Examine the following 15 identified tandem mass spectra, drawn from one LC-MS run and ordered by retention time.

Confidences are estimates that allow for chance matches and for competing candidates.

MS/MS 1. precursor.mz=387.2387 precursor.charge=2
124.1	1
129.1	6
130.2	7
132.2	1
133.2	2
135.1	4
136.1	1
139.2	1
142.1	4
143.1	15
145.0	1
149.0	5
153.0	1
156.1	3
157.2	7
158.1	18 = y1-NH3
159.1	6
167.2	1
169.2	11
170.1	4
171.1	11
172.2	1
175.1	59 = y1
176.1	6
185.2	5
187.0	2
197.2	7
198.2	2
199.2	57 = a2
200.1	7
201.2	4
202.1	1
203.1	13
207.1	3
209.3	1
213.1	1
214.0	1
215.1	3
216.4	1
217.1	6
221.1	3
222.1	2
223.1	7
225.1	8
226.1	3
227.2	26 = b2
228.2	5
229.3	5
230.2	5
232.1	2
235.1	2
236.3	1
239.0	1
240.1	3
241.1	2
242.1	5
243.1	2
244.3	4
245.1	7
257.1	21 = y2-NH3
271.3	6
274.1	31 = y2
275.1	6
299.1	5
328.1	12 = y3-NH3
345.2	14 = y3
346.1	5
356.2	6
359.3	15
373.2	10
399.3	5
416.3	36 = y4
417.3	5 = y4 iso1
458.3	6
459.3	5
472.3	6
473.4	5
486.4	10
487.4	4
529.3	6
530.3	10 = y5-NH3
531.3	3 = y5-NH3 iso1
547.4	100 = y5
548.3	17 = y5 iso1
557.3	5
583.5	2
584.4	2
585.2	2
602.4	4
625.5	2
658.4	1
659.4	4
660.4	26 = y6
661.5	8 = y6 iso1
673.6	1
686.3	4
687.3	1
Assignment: ILMAAVR
Probability: 0.99
Modified residues: none; Formula: C34H64N10O8S; Mass error: -0.1 ppm; Bond coverage: 6 of 6; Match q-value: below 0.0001; Organism: Mycolicibacterium smegmatis; Residues whose order the peaks leave open: none

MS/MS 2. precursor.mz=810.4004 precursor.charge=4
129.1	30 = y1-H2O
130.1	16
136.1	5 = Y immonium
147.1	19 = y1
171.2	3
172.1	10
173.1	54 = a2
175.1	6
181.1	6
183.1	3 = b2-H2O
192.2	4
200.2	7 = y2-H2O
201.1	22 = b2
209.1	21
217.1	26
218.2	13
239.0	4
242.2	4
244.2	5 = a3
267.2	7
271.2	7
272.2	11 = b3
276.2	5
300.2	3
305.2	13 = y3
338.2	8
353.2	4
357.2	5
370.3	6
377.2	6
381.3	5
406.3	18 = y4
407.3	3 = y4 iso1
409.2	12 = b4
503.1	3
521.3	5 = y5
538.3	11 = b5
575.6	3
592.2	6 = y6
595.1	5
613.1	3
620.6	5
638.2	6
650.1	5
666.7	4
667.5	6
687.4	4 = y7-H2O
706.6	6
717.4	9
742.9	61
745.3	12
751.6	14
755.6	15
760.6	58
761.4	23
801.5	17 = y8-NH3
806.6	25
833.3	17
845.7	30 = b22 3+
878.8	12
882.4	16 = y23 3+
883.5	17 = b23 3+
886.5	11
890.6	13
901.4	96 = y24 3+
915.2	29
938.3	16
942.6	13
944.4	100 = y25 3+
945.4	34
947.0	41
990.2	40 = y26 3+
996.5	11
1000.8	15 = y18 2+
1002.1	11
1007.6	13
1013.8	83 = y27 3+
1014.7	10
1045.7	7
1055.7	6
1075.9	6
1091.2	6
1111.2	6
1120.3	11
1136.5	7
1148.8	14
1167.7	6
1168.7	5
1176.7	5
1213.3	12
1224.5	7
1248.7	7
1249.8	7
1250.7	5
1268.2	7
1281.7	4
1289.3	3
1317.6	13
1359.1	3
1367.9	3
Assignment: TVAHEGPVYERPVERPEC[Carbamidomethyl]QDALIADTSAK
Probability: 0.99
Modified residues: carbamidomethylation on C18; Formula: C138H220N40O48S; Mass error: +0.0 ppm; Bond coverage: 12 of 28; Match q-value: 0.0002; Organism: Mycolicibacterium smegmatis; Residues whose order the peaks leave open: T1-V2, P7-R11, P12-L22, S27-A28

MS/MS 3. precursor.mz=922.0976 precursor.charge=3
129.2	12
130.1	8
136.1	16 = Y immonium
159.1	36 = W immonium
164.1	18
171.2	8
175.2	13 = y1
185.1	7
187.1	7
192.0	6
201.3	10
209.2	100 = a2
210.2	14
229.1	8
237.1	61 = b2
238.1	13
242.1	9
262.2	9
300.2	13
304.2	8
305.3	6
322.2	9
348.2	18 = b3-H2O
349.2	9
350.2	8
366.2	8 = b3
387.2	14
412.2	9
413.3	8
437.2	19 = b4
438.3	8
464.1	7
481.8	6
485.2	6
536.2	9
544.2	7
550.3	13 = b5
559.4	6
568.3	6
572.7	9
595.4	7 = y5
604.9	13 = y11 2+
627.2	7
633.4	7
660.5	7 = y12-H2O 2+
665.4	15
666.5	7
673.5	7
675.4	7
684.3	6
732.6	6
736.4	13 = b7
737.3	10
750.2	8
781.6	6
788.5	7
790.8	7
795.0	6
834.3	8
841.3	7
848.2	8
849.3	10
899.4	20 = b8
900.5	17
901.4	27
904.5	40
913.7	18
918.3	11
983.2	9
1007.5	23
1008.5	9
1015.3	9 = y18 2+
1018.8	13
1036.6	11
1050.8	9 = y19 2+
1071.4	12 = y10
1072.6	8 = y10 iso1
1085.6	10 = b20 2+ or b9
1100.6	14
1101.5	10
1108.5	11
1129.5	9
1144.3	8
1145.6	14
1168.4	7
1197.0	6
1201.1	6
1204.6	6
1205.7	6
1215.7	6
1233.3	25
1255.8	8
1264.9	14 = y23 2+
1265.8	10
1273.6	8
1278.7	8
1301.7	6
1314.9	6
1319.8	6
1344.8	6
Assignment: HVEAIDAYWVTAAEHGM[Oxidation]NASTFTAR
Probability: 0.99
Modified residues: oxidation on M17; Formula: C121H178N34O39S; Mass error: -0.1 ppm; Bond coverage: 11 of 24; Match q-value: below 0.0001; Organism: Mycolicibacterium smegmatis; Residues whose order the peaks leave open: H1-V2, W9-E14, G16-S20, T21-A24

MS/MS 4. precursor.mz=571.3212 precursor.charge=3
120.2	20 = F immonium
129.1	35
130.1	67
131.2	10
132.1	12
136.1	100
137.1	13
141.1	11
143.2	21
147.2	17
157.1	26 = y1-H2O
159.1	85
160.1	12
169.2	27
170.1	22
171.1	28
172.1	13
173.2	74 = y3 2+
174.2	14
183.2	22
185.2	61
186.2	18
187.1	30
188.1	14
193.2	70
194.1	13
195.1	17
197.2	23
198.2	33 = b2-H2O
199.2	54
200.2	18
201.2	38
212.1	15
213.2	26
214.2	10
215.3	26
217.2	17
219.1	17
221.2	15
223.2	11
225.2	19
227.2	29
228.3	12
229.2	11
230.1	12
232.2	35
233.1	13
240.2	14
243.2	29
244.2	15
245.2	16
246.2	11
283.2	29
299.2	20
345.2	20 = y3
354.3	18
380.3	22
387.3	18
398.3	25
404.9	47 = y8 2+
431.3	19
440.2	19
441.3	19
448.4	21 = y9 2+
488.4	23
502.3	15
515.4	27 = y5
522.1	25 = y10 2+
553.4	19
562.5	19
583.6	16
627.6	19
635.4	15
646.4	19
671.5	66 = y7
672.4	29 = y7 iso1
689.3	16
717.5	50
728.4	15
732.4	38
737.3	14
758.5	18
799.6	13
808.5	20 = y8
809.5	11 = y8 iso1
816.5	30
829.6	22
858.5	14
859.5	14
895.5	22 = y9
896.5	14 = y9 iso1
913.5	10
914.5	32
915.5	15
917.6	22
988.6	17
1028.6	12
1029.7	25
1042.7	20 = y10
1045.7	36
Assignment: QSLELVFSHGVAVVAR
Probability: 0.99
Modified residues: none; Formula: C77H126N22O22; Mass error: +0.0 ppm; Bond coverage: 6 of 15; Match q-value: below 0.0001; Organism: Mycolicibacterium smegmatis; Residues whose order the peaks leave open: Q1-V6, G10-V11, A12-V13, V14-R16

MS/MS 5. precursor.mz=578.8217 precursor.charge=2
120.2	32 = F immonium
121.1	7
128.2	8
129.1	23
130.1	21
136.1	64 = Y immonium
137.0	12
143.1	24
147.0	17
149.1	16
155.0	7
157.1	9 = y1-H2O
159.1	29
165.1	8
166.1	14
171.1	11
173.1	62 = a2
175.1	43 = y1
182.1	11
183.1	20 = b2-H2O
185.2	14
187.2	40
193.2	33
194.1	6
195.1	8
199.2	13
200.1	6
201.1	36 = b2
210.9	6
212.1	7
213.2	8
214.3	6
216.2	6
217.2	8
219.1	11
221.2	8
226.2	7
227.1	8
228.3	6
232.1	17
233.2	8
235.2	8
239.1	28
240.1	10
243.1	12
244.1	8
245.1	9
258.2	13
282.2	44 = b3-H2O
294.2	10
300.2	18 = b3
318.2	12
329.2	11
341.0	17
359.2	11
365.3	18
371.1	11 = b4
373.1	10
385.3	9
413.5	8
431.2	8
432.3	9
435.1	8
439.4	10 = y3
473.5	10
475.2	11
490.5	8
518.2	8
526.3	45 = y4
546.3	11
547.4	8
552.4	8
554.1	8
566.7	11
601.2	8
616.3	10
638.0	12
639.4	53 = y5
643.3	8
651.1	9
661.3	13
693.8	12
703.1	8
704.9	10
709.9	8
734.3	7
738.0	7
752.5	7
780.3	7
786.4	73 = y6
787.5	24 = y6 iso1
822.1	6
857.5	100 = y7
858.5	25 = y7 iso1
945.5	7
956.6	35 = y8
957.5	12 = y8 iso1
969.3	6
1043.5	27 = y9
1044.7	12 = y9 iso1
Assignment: LSVAFLSTYR
Probability: 0.99
Modified residues: none; Formula: C54H85N13O15; Mass error: +0.0 ppm; Bond coverage: 8 of 9; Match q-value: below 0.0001; Organism: Mycolicibacterium smegmatis; Residues whose order the peaks leave open: T8-Y9

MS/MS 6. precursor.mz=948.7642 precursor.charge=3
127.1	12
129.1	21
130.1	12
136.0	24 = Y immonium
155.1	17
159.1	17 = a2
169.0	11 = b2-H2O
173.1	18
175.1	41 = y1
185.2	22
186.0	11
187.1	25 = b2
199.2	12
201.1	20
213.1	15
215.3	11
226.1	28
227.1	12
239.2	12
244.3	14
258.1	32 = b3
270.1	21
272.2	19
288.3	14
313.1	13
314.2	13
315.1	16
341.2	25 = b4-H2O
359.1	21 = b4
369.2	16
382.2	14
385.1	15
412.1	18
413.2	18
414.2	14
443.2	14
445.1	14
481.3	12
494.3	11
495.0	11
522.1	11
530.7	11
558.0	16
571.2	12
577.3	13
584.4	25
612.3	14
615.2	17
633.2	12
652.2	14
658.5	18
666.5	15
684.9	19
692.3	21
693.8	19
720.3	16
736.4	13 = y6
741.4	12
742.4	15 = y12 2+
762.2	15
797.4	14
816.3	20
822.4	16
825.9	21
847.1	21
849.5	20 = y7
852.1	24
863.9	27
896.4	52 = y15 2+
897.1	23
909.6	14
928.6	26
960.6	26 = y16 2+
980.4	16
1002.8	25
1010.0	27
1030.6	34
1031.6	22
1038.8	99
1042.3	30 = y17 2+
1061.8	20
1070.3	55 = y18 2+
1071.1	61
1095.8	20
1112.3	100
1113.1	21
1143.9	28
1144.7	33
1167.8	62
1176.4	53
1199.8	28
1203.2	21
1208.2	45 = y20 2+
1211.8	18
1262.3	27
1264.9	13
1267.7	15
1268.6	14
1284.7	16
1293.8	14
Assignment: ADATAQFGYESGYDRDTM[Oxidation]LTLFAER
Probability: 0.99
Modified residues: oxidation on M18; Formula: C123H182N32O44S; Mass error: -0.0 ppm; Bond coverage: 12 of 24; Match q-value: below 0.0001; Organism: Mycolicibacterium smegmatis; Residues whose order the peaks leave open: A1-D2, Q6-F7, S11-Y13, D14-M18, T20-E24

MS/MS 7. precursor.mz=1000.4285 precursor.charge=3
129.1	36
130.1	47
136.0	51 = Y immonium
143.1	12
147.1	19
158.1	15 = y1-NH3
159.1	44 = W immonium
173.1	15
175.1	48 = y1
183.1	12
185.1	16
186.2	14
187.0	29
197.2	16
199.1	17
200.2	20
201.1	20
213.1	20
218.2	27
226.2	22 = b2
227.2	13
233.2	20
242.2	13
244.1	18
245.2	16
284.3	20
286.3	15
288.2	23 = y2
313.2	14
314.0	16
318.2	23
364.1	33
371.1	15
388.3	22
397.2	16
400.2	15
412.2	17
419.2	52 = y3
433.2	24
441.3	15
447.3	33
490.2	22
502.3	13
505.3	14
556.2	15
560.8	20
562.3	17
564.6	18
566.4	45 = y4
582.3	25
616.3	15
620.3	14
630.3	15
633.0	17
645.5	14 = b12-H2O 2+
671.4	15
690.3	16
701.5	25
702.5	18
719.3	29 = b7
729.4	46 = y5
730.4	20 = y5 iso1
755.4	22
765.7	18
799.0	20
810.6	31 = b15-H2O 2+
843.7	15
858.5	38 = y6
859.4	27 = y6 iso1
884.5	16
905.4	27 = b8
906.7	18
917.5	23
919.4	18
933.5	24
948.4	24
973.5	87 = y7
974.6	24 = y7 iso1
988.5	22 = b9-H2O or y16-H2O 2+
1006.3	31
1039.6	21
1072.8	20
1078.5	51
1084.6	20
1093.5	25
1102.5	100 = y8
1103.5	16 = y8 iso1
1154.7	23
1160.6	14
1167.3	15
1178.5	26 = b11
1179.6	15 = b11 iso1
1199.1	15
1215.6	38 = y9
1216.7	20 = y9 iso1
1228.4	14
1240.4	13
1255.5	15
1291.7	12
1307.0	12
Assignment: KPGYDGTWTGDENTDM[Oxidation]LEDEYFMLR
Probability: 0.99
Modified residues: oxidation on M16; Formula: C130H187N31O47S2; Mass error: -0.0 ppm; Bond coverage: 13 of 24; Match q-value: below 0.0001; Organism: Mycolicibacterium smegmatis; Residues whose order the peaks leave open: K1-P2, G3-T7, T9-D11, E12-M16

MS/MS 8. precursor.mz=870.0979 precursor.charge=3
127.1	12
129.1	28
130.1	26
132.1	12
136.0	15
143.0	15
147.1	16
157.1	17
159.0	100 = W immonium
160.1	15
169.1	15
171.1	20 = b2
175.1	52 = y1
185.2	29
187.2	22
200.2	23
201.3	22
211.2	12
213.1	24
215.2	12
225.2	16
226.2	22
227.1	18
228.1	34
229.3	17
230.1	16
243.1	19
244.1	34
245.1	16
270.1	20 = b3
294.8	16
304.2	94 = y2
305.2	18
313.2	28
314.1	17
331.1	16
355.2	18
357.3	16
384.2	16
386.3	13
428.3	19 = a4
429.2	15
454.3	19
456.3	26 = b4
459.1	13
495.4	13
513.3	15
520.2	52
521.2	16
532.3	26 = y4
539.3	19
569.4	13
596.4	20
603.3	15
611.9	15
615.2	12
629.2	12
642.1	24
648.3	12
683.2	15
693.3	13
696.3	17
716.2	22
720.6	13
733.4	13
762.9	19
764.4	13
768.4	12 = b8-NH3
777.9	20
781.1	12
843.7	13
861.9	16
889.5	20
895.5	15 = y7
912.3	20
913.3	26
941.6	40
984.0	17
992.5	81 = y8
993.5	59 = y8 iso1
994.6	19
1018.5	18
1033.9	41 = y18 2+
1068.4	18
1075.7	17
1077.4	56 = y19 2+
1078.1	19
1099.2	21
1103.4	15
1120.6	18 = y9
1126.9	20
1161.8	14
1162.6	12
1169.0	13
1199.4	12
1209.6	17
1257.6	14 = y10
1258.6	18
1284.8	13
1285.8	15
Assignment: LGVWSGQGPQLDLHQPTFDLDER
Probability: 0.99
Modified residues: none; Formula: C116H174N32O37; Mass error: +0.0 ppm; Bond coverage: 11 of 22; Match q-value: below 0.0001; Residues whose order the peaks leave open: L1-G2, G6-L13, T17-D19, L20-D21

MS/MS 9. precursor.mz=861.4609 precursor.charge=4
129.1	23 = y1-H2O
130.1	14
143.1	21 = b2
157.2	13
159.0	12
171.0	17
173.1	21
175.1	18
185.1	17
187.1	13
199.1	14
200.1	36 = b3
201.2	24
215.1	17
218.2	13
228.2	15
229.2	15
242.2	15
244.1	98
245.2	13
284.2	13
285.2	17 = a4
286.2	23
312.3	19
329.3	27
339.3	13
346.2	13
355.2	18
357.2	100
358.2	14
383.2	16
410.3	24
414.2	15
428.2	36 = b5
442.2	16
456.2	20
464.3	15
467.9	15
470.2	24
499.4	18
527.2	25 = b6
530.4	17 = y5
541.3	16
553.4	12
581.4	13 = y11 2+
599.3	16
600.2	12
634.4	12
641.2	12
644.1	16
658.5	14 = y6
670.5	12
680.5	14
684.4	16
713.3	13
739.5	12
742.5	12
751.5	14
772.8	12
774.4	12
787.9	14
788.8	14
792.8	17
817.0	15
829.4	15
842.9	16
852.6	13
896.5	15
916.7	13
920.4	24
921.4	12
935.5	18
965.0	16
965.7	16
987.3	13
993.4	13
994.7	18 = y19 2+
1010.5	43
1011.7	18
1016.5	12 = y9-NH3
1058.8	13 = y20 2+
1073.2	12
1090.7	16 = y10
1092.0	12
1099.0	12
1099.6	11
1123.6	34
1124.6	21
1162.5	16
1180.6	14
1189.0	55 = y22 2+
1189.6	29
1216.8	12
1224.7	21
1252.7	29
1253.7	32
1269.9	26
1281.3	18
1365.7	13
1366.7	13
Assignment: AAGLDVIGADIAPYQDKVANVAEAGIFDKAALQK
Probability: 0.90
Modified residues: none; Formula: C154H248N40O49; Mass error: +0.0 ppm; Bond coverage: 11 of 33; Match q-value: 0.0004; Organism: Mycolicibacterium smegmatis; Residues whose order the peaks leave open: L4-D5, I7-A12, P13-Y14, D16-E23, G25-D28, A30-K34

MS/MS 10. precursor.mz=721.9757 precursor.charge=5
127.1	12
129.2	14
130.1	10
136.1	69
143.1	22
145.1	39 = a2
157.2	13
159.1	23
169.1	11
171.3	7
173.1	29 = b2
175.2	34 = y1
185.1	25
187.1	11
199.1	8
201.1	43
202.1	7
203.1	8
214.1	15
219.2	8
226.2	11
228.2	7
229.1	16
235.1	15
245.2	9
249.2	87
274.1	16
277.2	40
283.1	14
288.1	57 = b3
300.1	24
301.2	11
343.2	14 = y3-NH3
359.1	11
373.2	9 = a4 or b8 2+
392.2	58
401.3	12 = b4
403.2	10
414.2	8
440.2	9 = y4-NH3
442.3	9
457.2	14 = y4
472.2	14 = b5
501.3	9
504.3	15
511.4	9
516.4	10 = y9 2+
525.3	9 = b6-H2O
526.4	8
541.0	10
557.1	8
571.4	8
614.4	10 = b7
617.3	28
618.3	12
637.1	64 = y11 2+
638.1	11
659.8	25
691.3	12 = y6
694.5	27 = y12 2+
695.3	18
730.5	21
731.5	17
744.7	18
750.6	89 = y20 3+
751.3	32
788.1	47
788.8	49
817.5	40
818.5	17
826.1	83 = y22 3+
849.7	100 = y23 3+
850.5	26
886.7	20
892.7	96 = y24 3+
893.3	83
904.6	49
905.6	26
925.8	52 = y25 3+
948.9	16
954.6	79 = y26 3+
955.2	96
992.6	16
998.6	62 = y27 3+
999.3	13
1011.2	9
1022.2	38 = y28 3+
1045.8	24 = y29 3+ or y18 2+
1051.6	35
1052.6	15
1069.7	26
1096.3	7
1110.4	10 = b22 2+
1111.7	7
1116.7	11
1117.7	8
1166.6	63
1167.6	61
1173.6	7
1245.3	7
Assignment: TADIAAAMSVEALLGTDRVFADDLQALRPHPGQR
Probability: 0.99
Modified residues: none; Formula: C155H253N47O50S; Mass error: +0.0 ppm; Bond coverage: 18 of 33; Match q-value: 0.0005; Organism: Mycolicibacterium smegmatis; Residues whose order the peaks leave open: T1-A2, G15-D22, L24-Q25, A26-R28, P29-H30, P31-Q33

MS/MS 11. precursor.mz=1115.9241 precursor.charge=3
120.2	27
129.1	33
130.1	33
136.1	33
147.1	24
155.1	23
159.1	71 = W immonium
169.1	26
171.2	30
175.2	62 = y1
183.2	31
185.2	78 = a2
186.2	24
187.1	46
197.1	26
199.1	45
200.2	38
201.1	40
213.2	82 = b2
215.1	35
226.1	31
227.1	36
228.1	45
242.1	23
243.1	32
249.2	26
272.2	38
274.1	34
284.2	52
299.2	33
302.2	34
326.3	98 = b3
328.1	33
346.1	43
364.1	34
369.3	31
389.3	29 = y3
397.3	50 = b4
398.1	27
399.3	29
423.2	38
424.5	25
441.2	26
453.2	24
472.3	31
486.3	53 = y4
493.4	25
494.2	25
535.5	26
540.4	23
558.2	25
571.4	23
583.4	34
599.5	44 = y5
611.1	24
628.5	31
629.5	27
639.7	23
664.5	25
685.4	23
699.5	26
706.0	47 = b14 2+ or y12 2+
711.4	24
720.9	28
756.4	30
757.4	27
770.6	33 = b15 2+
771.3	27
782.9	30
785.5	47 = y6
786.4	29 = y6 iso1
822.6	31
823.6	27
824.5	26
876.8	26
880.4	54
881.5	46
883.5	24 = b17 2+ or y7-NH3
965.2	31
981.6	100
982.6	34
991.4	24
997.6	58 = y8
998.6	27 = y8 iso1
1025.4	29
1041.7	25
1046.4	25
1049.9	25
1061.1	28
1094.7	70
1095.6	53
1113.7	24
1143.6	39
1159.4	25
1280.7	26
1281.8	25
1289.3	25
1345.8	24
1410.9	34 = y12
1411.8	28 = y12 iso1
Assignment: VLLAPDDGDKLTDGEILVAPTTNPDWLPTIR
Probability: 0.90
Modified residues: none; Formula: C150H241N37O49; Mass error: +0.0 ppm; Bond coverage: 11 of 30; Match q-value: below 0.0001; Residues whose order the peaks leave open: V1-L2, P5-E15, I16-A19, P20-N23, P24-D25, T29-I30

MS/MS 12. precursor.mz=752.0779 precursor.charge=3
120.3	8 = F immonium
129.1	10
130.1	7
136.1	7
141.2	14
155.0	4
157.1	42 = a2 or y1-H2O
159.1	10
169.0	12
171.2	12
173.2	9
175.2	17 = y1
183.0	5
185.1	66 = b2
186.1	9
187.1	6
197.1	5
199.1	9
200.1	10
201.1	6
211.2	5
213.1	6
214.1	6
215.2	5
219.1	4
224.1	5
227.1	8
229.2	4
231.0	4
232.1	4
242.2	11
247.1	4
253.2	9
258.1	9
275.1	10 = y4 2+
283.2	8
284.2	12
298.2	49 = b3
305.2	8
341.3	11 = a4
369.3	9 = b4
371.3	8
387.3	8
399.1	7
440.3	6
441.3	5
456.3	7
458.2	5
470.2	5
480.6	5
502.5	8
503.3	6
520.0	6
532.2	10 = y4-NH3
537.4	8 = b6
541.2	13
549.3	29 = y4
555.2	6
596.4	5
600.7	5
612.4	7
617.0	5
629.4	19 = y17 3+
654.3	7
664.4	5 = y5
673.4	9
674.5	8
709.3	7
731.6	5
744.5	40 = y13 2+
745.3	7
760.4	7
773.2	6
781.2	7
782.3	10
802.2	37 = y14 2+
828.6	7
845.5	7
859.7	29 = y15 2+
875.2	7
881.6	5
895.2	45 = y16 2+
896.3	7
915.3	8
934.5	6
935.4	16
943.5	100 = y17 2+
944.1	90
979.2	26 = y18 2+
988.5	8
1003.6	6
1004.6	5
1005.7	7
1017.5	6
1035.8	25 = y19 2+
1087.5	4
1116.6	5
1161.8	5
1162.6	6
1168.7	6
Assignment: ALLAPADDAALQVIVEDFRAR
Probability: 0.99
Modified residues: none; Formula: C100H164N28O31; Mass error: +0.1 ppm; Bond coverage: 10 of 20; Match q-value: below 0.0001; Residues whose order the peaks leave open: A1-L2, A9-E16, F18-A20

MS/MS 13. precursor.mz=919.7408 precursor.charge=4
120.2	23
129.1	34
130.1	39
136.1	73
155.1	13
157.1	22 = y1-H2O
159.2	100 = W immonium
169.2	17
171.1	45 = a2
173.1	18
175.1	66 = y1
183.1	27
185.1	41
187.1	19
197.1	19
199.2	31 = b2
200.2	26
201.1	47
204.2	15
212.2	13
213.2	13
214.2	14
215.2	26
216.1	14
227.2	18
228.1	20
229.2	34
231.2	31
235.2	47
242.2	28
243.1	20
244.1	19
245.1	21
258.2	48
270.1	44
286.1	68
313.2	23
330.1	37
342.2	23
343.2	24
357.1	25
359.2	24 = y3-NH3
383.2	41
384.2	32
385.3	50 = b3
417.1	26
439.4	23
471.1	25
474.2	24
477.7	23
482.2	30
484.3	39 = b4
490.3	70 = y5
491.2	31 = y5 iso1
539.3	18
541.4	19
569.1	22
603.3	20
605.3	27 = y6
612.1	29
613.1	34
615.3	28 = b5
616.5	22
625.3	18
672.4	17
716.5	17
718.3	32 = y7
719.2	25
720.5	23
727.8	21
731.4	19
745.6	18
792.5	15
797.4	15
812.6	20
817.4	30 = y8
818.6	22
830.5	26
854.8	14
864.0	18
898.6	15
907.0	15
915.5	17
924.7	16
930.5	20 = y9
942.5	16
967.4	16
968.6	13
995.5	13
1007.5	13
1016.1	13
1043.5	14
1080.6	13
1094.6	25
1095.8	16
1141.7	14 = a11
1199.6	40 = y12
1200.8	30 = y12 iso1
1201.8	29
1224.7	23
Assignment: VVWVMVPSGTITHSTIVELAGVLSPGDLVIDGGNSR
Probability: 0.90
Modified residues: none; Formula: C163H267N43O51S; Mass error: -0.0 ppm; Bond coverage: 11 of 35; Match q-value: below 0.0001; Organism: Mycolicibacterium smegmatis; Residues whose order the peaks leave open: V6-S24, P25-D27, G32-S35

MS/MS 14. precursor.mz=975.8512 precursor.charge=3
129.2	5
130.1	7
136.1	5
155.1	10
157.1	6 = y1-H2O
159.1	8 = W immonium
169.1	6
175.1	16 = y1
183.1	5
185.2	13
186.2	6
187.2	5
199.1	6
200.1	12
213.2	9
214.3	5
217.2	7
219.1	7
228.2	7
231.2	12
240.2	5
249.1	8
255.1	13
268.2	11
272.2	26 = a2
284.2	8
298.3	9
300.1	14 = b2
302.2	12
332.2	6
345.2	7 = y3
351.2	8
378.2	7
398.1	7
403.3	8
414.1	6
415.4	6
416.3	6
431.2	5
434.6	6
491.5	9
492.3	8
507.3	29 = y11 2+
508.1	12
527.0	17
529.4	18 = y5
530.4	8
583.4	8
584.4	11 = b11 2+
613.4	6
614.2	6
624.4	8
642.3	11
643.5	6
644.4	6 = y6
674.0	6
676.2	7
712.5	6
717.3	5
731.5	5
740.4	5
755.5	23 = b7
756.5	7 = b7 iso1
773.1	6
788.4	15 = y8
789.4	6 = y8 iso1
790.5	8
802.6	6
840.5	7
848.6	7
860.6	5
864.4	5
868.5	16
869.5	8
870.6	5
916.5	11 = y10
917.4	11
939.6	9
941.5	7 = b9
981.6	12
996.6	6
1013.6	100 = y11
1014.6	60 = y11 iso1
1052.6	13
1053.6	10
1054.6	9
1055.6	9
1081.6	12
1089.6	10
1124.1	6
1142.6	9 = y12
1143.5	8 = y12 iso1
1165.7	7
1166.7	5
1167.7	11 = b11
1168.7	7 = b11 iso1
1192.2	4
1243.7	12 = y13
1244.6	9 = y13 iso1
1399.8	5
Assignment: WLPGITSGELIIAIAM[Oxidation]TEPGAGSDLAGIR
Probability: 0.99
Modified residues: oxidation on M16; Formula: C130H213N33O41S; Mass error: +0.0 ppm; Bond coverage: 13 of 28; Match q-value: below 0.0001; Organism: Mycolicibacterium smegmatis; Residues whose order the peaks leave open: W1-L2, P3-S7, G8-E9, I12-M16, G20-A21, G22-S23, L25-A26, G27-I28

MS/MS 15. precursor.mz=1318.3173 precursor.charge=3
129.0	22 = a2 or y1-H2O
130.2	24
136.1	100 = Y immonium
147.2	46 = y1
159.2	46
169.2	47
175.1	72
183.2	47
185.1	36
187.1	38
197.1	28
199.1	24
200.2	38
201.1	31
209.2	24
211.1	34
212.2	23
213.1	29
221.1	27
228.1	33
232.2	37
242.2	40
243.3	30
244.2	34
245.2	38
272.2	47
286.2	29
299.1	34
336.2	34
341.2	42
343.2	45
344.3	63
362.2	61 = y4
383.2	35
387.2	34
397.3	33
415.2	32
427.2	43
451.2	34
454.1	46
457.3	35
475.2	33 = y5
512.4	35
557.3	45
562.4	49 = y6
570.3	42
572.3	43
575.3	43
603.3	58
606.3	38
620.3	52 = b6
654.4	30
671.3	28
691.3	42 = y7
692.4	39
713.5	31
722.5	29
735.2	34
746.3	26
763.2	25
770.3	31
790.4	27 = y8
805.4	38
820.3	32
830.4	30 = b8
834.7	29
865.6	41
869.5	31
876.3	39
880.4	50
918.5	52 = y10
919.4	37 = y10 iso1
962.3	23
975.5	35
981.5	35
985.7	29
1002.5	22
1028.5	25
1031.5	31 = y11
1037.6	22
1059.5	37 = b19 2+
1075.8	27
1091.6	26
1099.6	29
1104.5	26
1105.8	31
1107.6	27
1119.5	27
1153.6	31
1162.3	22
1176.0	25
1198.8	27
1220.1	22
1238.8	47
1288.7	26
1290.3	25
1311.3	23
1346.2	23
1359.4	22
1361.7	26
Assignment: VGYDANPLETDELSDYVVHSVAMTTLTLGAVESIGASK
Probability: 0.90
Modified residues: none; Formula: C172H274N42O62S; Mass error: +0.0 ppm; Bond coverage: 11 of 37; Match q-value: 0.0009; Organism: Mycolicibacterium smegmatis; Residues whose order the peaks leave open: V1-N6, P7-L8, E9-H19, S20-T27, G29-A30, G35-S37

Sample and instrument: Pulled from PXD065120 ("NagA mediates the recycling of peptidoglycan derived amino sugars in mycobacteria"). The sample derives from Mycolicibacterium smegmatis. Proteins were cut into peptides with trypsin. Measurements were performed with Orbitrap Fusion as the instrument. Low-resolution MS/MS; allow 0.5 m/z on fragment masses.